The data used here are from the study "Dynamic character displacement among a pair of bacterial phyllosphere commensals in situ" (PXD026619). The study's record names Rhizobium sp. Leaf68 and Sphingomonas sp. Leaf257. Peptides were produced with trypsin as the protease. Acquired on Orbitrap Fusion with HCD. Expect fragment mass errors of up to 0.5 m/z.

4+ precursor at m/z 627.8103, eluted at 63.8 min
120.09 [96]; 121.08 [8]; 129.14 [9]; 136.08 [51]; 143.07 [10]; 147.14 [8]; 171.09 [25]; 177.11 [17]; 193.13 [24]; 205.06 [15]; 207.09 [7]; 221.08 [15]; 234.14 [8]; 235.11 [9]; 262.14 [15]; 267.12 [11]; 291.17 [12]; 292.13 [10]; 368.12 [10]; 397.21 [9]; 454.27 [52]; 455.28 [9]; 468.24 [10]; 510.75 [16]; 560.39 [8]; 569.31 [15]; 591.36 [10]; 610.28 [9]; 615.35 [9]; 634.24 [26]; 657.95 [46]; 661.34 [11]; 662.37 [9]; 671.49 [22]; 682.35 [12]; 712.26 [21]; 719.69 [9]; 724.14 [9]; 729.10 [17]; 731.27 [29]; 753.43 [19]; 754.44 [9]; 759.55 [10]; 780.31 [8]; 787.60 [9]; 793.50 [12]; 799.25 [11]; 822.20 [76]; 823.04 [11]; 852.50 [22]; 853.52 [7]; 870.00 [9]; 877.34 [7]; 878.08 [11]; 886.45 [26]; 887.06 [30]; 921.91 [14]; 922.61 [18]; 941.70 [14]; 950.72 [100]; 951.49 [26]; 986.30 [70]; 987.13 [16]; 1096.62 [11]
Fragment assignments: 120.09 -> Imm-F; 129.14 -> y1-H2O; 136.08 -> Imm-Y; 143.07 -> a2; 147.14 -> y1; 171.09 -> b2; 234.14 -> y2; 291.17 -> y3; 454.27 -> y4; 455.28 -> y4 isotope; 569.31 -> y5; 591.36 -> b6-H2O or y16^3+; 615.35 -> y17^3+; 657.95 -> y19^3+; 671.49 -> y12^2+; 682.35 -> y6; 729.10 -> y13^2+; 753.43 -> y7; 754.44 -> y7 isotope; 793.50 -> y14^2+; 822.20 -> y15^2+; 852.50 -> y8; 853.52 -> y8 isotope; 877.34 -> y16-H2O^2+; 886.45 -> y16^2+; 921.91 -> y17^2+; 950.72 -> y18^2+; 986.30 -> y19^2+
Shortlist:
- LGFGYAGAEGEDRPHVVAIDYGSK: 0.99
Monoisotopic mass: 2507.2081 Da; Matched intensity: 61%; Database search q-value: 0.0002; Measured neutral mass: 2507.212 Da; Order not shown by the fragments: L1-G2, F3-Y5, R13-V16